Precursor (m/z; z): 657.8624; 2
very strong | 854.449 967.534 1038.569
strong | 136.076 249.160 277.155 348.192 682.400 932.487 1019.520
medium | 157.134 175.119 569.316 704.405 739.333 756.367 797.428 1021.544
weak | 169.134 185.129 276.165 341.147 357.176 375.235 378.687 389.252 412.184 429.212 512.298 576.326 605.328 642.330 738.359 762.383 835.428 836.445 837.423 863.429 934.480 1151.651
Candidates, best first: {"YLALGDLGHVTR": 0.99}
Molecular formula: C59H95N17O17 | Backbone bonds with an ion: 11 of 11 | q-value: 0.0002 | Residues whose order the peaks leave open: none
Identified fragments: 175.119 -> y1, 276.165 -> y2, 375.235 -> y3, 512.298 -> y4, 569.316 -> y5, 682.400 -> y6, 797.428 -> y7, 854.449 -> y8, 967.534 -> y9, 1038.569 -> y10, 1151.651 -> y11, 576.326 -> y11 2+, 277.155 -> b2, 348.192 -> b3, 836.445 -> y8-H2O, 837.423 -> y8-NH3, 1021.544 -> b10-H2O, 249.160 -> a2, 157.134 -> internal LA-CO, 185.129 -> internal LA, 357.176 -> internal ALGD, 136.076 -> Imm-Y

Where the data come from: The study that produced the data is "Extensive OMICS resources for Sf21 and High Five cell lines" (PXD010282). Organisms in this study: Spodoptera frugiperda and Trichoplusia ni. Experimental condition: strain: High Five; material: cells; extract: tryptic peptides, high pH reversed-phase prefractionated; method: MaxQuant Andromeda peak list, HCD FTMS. Cleavage enzyme: trypsin. Fragments with a clear isotope pattern were recalculated as singly charged ions.